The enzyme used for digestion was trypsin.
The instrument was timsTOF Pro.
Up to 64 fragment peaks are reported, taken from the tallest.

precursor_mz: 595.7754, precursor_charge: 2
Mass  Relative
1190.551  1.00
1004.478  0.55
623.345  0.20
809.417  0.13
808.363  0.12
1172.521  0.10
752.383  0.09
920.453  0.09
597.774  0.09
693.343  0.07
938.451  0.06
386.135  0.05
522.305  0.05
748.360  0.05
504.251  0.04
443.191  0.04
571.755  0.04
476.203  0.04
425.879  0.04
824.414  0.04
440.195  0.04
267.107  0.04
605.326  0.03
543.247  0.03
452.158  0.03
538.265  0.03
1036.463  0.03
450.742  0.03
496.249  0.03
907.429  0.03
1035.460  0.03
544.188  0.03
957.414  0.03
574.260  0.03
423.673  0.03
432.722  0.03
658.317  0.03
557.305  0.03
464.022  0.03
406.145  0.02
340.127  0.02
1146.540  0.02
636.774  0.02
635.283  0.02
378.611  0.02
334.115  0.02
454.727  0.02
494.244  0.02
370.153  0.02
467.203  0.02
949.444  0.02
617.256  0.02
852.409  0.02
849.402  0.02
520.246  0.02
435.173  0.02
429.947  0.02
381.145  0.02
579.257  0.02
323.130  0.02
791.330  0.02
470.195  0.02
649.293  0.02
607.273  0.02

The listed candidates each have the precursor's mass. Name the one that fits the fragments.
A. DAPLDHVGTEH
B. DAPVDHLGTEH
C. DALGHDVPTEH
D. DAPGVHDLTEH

Final answer: B, DAPVDHLGTEH.

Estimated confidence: very strong, 99%
Identified fragments: y2-H2O 267.107; y4 443.191; y10++ 538.265; b6 635.283; y6 693.343; b7 748.360; y7 808.363; y8 907.429; y9 1004.478; b10 1035.460; b10 13C 1036.463; precursor 1190.551